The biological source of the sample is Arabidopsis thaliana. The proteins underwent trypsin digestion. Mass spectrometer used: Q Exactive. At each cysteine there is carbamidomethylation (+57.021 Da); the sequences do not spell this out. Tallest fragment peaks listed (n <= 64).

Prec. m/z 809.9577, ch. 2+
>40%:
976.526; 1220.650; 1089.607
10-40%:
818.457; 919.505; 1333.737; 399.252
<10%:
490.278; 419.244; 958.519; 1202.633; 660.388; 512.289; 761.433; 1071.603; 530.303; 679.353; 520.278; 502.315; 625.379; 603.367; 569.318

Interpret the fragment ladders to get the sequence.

With m/z 809.9577 and charge 2+, the precursor has a neutral mass of 1617.901 Da.

y series read C-terminus first; origin at water plus a proton (19.018):
y 419.244: +400.226 = a stretch of undetermined residues
y 490.278: +71.034 = A
y 603.367: +113.089 = L/I
y 660.388: +57.021 = G
y 761.433: +101.045 = T
y 818.457: +57.024 = G
y 919.505: +101.048 = T
y 976.526: +57.021 = G
y 1089.607: +113.081 = L/I
y 1220.650: +131.043 = M
y 1333.737: +113.087 = L/I
Last y -> MH+ (whole peptide): 285.17 = a stretch of undetermined residues

Partial sequence: {285.17}LMLGTGTGLA{400.226}. L = Leu or Ile.

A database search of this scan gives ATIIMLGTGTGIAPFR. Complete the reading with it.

ATI accounts for the 285.17 gap (calc. 285.169).
PFR accounts for the 400.226 gap (calc. 400.222).
Peptide mass: 1617.891 Da (calculated).

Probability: 0.99
Ion assignments: 976.53 = y10, 1220.65 = y12, 1089.61 = y11, 818.46 = y8, 919.51 = y9, 1333.74 = y13, 490.28 = y4, 419.24 = y3, 958.52 = y10-H2O, 1202.63 = y12-H2O, 660.39 = y6, 512.29 = b5-H2O, 761.43 = y7, 1071.60 = y11-H2O, 530.30 = b5, 625.38 = b6-H2O, 603.37 = y5